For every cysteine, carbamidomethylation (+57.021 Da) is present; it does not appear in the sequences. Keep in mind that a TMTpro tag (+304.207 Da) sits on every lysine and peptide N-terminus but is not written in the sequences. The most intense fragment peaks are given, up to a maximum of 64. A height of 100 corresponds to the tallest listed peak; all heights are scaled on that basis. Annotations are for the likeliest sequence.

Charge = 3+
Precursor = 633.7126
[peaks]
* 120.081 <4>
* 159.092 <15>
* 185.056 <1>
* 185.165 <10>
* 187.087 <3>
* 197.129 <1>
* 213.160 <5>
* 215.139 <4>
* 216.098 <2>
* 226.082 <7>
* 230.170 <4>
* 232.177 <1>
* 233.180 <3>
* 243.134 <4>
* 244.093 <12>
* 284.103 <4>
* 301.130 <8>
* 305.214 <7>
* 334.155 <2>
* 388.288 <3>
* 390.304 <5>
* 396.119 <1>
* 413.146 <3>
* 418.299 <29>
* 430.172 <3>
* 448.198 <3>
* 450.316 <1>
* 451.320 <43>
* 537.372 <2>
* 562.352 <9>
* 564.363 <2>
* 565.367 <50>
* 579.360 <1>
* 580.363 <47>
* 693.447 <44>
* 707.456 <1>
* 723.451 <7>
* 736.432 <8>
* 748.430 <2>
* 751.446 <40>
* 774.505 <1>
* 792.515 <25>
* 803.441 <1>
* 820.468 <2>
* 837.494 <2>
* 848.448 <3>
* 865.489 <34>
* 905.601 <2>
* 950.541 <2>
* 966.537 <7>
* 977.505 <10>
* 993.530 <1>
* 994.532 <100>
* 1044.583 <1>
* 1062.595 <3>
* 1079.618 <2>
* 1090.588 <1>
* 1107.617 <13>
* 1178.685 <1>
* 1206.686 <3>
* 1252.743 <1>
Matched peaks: immonium F 120.081 | immonium W 159.092 | int(IV-CO) 185.165 | int(IV) 213.160 | int(EI-CO) 215.139 | int(NE-CO) 216.098 | int(NE-H2O) 226.082 | int(EI) 243.134 | int(NE) 244.093 | int(WN) 301.130 | intact tag 305.214 | int(FW) 334.155 | a1 390.304 | b1 418.299 | int(WNE) 430.172 | int(FWN) 448.198 | y1 451.320 | a2 537.372 | y2-H2O 562.352 | b2 565.367 | y2 580.363 | y3 693.447 | a3 723.451 | b3 751.446 | y4-H2O 774.505 | y4 792.515 | a4 837.494 | b4 865.489 | y5 905.601 | a5 966.537 | b5-NH3 977.505 | b5 994.532 | a6 1079.618 | b6-NH3 1090.588 | b6 1107.617 | a7 1178.685 | b7 1206.686
Assignment: IFWNEIVLEK, probability 0.99
Chemical formula: C79[13C]14H145N15[15N]4O22 | Theoretical neutral mass: 1898.1163 Da | Mass error: -0.2 ppm | Bond coverage: 9 of 9 | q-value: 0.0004 | Species: Python bivittatus | Precursor neutral mass: 1898.116 Da | Stretches of unproven order: none

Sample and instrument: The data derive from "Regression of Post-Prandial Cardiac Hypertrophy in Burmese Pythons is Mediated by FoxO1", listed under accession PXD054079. The sample analysed here came from Python bivittatus. Experimental condition: material: heart ventricle tissue; mixed: pooled feeding timepoints (TMT multiplex). Digestion: trypsin. The mass spectrometer used for acquisition was Q Exactive HF-X. Fragments with a clear isotope pattern were recalculated as singly charged ions.